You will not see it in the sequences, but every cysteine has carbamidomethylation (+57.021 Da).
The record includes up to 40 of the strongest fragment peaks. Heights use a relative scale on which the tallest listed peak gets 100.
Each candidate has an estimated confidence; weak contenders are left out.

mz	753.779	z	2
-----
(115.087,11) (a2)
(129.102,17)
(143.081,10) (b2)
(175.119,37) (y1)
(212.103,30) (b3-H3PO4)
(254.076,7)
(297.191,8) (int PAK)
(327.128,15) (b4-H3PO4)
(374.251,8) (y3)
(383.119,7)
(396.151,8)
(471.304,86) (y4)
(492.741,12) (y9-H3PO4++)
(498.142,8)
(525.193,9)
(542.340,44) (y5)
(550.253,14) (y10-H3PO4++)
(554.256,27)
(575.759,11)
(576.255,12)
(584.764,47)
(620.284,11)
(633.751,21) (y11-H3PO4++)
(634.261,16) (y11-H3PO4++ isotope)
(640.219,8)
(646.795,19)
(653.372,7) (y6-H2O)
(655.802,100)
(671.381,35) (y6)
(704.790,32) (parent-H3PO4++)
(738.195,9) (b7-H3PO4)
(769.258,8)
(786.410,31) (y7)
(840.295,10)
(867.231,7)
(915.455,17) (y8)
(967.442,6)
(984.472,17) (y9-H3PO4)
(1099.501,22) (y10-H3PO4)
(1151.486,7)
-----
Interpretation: AAS[+79.9663]DS[+79.9663]EDEAPAKR
Conf.: secure, 99%
Modified residues: phosphorylation on S3 and phosphorylation on S5
Matched intensity: 60%
Backbone bonds with an ion: 8 of 12

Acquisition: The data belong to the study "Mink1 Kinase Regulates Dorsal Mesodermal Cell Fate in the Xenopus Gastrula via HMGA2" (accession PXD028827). Source organism: Xenopus tropicalis. Recorded for this sample: material: whole embryo lysate, soluble fraction; genotype: mink1 crispant; treatment: Cas9 with mink1 sgRNA injection; time: stage 12. Acquired on LTQ Orbitrap Elite.